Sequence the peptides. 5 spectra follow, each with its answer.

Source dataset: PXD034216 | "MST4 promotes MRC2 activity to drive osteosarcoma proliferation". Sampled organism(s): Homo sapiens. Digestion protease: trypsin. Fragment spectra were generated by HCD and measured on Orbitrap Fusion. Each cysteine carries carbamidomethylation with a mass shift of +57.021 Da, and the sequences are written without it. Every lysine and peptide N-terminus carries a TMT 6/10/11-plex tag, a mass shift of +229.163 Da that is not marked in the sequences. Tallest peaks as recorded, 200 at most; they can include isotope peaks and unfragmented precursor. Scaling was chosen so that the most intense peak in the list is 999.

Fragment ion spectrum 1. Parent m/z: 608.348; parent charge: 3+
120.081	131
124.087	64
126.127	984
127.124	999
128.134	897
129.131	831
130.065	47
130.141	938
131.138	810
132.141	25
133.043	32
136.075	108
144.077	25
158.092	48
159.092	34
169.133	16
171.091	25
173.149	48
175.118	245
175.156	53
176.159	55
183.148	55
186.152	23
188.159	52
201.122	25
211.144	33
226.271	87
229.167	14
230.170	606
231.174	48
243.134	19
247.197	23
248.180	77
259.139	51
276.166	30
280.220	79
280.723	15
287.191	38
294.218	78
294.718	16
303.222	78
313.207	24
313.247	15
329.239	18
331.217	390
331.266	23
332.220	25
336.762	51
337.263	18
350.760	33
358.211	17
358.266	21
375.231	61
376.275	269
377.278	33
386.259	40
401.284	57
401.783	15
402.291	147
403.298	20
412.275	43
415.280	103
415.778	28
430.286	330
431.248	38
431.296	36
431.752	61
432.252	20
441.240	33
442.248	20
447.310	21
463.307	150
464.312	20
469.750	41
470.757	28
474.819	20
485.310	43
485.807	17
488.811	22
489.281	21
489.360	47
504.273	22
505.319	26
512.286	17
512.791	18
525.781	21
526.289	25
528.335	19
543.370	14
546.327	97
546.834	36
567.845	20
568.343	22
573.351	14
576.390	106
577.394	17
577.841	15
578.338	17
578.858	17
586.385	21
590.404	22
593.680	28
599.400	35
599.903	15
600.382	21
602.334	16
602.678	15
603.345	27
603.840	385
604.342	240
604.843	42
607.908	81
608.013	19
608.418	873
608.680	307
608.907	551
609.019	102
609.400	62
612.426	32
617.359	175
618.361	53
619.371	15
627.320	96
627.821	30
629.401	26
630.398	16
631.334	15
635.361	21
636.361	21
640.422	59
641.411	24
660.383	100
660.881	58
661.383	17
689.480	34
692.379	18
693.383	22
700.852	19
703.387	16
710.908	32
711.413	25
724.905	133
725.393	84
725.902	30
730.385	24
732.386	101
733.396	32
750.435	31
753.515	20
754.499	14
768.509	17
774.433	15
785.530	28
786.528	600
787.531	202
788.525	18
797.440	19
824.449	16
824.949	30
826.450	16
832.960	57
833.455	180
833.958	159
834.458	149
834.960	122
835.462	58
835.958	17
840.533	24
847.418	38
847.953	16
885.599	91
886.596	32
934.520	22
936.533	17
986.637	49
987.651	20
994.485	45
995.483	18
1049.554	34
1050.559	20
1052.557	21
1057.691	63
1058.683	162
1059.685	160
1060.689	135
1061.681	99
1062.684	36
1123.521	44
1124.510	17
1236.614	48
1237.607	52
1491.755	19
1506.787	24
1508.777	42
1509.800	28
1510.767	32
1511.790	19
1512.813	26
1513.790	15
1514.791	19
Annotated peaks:
ion	m/z
y1+	175.118
y2+	276.166
y3+	375.231
y4+	504.273
y5+	617.359
y6+	732.386
y7+	847.418
y8+	994.485
y9+	1123.521
y10+	1236.614
b1++	294.218
b2++	350.760
b3++	415.280
b4++	488.811
b5++	546.327
b6++	603.840
b7++	660.383
b8++	724.905
b9++	774.433
b10++	824.949
y1-NH3+	158.092
y2-NH3+	259.139
y3-NH3+	358.211
precursor-H2O+++	602.334
precursor-NH3+++	602.678
imm(F)	120.081
whole tag	230.170
tag reporter	126.127
tag reporter	127.124
tag reporter	128.134
tag reporter	129.131
tag reporter	130.141
tag reporter	131.138
tag reporter M+1	132.141
whole tag M+1	231.174
b1++ M+1	294.718
b3++ M+1	415.778
b5++ M+1	546.834
b6++ M+1	604.342
b6++ M+2	604.843
y5+ M+1	618.361
b7++ M+1	660.881
b7++ M+2	661.383
y6+ M+1	733.396
y8+ M+1	995.483
y10+ M+1	1237.607
Peptide matches: {"KIEFDDLEVTR": "99%"}
PTMs: only the fixed ones; Observed mass: 1822.022 Da

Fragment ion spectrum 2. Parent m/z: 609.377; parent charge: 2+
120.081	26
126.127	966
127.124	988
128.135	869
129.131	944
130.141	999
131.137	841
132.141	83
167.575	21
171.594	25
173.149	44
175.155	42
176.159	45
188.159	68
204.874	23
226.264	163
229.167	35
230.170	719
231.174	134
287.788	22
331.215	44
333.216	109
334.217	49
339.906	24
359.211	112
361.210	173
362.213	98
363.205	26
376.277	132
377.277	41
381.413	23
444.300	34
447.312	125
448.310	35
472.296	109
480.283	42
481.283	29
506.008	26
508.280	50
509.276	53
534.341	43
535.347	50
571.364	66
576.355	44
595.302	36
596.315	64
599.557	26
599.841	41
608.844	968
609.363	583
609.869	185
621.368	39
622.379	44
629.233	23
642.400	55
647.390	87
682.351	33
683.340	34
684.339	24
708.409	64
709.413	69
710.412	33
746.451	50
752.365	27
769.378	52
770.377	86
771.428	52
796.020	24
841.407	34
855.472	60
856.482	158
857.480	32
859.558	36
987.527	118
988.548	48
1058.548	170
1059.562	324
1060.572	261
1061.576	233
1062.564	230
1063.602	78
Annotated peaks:
ion	m/z
y1+	376.277
y2+	447.312
y3+	576.355
y4+	647.390
y5+	746.451
b1+	359.211
b2+	472.296
b3+	571.364
b4+	642.400
a1+	331.215
a2+	444.300
whole tag	230.170
tag reporter	126.127
tag reporter	127.124
tag reporter	128.135
tag reporter	129.131
tag reporter	130.141
tag reporter	131.137
tag reporter M+1	132.141
whole tag M+1	231.174
y1+ M+1	377.277
Peptide matches: {"ELVAEAK": "99%"}
PTMs: only the fixed ones; Observed mass: 1216.739 Da

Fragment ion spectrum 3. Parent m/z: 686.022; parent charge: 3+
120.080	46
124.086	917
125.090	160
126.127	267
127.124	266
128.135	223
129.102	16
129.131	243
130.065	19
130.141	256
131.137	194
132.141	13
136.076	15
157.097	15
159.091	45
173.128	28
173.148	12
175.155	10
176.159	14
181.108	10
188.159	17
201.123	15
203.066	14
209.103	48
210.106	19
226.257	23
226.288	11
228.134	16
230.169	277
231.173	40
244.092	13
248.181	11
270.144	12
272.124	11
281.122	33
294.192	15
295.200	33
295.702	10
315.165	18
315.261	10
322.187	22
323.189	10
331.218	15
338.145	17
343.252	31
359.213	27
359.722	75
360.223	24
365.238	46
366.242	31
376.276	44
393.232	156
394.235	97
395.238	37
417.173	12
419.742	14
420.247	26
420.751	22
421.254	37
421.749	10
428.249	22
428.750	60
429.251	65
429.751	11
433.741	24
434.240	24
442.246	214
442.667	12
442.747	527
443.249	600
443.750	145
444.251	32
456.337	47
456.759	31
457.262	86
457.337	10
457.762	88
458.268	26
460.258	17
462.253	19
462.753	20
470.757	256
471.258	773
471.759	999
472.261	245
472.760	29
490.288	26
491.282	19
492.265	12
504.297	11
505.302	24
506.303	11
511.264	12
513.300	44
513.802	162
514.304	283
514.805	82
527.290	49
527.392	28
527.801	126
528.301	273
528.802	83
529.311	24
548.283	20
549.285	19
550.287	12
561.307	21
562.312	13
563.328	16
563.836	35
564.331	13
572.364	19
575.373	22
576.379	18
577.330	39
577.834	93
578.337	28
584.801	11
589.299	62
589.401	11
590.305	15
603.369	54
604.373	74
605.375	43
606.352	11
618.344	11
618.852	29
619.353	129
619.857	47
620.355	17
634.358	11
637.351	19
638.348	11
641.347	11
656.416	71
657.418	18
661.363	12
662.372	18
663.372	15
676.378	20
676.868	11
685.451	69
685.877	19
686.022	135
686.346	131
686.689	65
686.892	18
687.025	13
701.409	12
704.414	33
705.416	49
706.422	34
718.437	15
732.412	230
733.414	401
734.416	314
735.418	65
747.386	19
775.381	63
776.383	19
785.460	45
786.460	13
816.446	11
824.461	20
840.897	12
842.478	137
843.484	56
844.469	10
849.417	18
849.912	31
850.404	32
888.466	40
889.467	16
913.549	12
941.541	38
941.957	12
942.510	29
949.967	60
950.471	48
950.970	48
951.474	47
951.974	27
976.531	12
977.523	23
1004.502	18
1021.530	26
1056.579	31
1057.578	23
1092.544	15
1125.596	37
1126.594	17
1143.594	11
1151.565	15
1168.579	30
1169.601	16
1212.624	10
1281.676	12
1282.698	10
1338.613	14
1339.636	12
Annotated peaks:
ion	m/z
y1+	376.276
y3+	589.401
y3++	295.200
y4+	718.437
y4++	359.722
y7+	1021.530
y7++	511.264
y8+	1168.579
y8++	584.801
y9+	1281.676
y9++	641.347
y12++	849.417
b1+	359.213
b2+	460.258
b3+	589.299
b4+	775.381
b5+	888.466
b7+	1092.544
b9+	1338.613
b12++	840.897
y3-NH3+	572.364
y4-NH3+	701.409
y5-NH3+	816.446
y7-NH3+	1004.502
y8-NH3+	1151.565
b2-H2O+	442.246
a1+	331.218
a3+	561.307
a4+	747.386
precursor+++	686.022
imm(F)	120.080
imm(W)	159.091
whole tag	230.169
tag reporter	126.127
tag reporter	127.124
tag reporter	128.135
tag reporter	129.131
tag reporter	130.141
tag reporter	131.137
tag reporter M+1	132.141
whole tag M+1	231.173
y3++ M+1	295.702
y4++ M+1	360.223
a3+ M+1	562.312
b3+ M+1	590.305
b4+ M+1	776.383
y12++ M+1	849.912
b5+ M+1	889.467
Peptide matches: {"ETEWLFGMDEGRK": "90%"}
PTMs: only the fixed ones; Observed mass: 2055.044 Da

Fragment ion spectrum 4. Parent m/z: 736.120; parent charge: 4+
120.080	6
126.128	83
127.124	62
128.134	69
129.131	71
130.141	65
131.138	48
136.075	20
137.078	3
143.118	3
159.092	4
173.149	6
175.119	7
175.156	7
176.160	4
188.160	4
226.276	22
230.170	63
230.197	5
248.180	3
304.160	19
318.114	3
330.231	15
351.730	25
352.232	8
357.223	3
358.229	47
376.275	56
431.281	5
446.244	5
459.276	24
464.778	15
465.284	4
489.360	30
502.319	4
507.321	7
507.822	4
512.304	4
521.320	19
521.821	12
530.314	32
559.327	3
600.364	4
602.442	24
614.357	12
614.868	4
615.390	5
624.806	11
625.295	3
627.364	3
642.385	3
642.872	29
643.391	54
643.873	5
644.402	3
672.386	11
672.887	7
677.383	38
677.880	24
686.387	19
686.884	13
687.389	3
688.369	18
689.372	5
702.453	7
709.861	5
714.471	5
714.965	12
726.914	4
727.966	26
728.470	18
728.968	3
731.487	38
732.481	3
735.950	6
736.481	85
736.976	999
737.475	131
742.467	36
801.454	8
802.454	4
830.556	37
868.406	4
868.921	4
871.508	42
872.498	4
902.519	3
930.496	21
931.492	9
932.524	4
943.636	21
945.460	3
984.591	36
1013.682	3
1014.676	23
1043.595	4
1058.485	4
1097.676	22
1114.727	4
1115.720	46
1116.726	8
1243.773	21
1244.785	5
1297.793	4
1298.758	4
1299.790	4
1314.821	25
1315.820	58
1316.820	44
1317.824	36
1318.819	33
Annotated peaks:
ion	m/z
y1+	175.119
y2+	304.160
y8++	624.806
y10++	709.861
y13++	868.406
b2+	446.244
b3+	559.327
b4+	688.369
b5+	801.454
b6+	930.496
imm(Y)	136.075
whole tag	230.170
tag reporter	126.128
tag reporter	127.124
tag reporter	128.134
tag reporter	129.131
tag reporter	130.141
tag reporter	131.138
imm(Y) M+1	137.078
b4+ M+1	689.372
b5+ M+1	802.454
b6+ M+1	931.492
Peptide matches: {"TDIELEIYGMEGIPEKDMDER": "90%"}
PTMs: only the fixed ones; Observed mass: 2940.451 Da

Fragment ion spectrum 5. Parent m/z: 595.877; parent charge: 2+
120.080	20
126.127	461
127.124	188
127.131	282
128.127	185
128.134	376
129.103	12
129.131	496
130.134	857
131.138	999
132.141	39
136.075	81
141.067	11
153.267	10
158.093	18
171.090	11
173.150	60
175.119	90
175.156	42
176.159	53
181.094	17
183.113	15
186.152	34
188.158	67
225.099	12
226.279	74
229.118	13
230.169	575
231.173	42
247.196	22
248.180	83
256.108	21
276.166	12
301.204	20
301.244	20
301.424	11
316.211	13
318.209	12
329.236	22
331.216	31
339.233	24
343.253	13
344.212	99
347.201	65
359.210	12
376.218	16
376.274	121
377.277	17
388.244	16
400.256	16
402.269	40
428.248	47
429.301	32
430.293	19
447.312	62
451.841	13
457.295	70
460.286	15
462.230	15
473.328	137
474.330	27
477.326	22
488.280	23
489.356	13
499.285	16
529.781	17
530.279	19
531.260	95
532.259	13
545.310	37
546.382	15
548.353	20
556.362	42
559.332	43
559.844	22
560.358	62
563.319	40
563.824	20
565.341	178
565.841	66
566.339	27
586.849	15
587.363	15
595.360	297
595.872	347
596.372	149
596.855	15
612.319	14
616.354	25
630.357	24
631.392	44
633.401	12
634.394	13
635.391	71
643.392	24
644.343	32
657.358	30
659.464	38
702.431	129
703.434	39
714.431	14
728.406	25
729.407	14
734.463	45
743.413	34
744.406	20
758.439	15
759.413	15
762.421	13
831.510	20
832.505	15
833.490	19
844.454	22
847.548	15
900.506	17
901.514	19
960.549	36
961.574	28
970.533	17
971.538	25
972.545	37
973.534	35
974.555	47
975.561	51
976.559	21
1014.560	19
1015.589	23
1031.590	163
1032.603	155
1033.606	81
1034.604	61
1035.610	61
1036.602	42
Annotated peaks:
ion	m/z
y1+	376.274
y2+	477.326
y3+	548.353
y4+	635.391
y5+	734.463
y6+	847.548
b1+	344.212
b2+	457.295
b3+	556.362
b4+	643.392
b5+	714.431
y2-NH3+	460.286
a1+	316.211
a2+	429.301
precursor-NH3++	587.363
precursor++	595.872
whole tag	230.169
tag reporter	126.127
tag reporter	127.124
tag reporter	127.131
tag reporter	128.127
tag reporter	128.134
tag reporter	129.131
tag reporter	130.134
tag reporter	131.138
tag reporter M+1	132.141
whole tag M+1	231.173
y1+ M+1	377.277
precursor++ M+1	596.372
Peptide matches: {"NIVSATK": "90%"}
PTMs: only the fixed ones; Observed mass: 1189.739 Da